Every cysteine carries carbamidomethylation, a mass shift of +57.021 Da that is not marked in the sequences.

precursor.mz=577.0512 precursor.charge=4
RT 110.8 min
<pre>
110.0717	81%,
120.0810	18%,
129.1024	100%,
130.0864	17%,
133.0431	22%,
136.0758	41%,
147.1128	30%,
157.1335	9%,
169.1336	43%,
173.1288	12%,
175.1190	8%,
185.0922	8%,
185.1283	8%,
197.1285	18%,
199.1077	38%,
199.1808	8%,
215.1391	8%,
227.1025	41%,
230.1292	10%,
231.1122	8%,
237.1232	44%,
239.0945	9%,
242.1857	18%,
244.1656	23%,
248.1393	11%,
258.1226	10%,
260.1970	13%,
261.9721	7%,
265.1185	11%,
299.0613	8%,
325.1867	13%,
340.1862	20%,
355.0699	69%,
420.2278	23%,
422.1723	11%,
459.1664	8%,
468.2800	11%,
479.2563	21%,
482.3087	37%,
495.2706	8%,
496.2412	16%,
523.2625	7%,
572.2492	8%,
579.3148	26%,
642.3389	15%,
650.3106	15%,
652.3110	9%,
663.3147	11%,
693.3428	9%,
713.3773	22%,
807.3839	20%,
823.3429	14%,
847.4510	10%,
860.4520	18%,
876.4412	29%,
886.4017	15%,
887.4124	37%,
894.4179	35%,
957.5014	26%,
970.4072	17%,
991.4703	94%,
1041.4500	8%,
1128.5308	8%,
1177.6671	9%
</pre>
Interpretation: PELKPVQSINAHPSNCICIK
Conf.: very strong, 99%
Mods: only the fixed ones; Chemical formula: C99H165N29O30S2; Precursor mass error: +1.7 ppm; Taxon: Homo sapiens; Neutral mass: 2304.176 Da; Stretches of unproven order: P1-E2, P5-A11, C16-I17
Assigned peaks:
147.1128: y1+ +K
260.1970: y2+ +I
420.2278: y3+ +C
693.3428: y5+ +CI
807.3839: y6+ +N
894.4179: y7+ +S
991.4703: y8+ +P
496.2412: y8++
1128.5308: y9+ +H
227.1025: b2+ +PE
340.1862: b3+ +L
468.2800: b4+ +K
1177.6671: b11+
129.1024: y1-H2O+
130.0864: y1-NH3+
242.1857: y2-H2O+
199.1077: a2+
325.1867: int. PVQ
459.1664: int. PSNC
572.2492: int. PSNCI
110.0717: imm(H)
133.0431: imm(C(cam))

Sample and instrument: Sample species: Homo sapiens. Sample details: strain: HEK293T; material: cells; method: Q Exactive, data-dependent MS/MS. Fragmentation technique: HCD.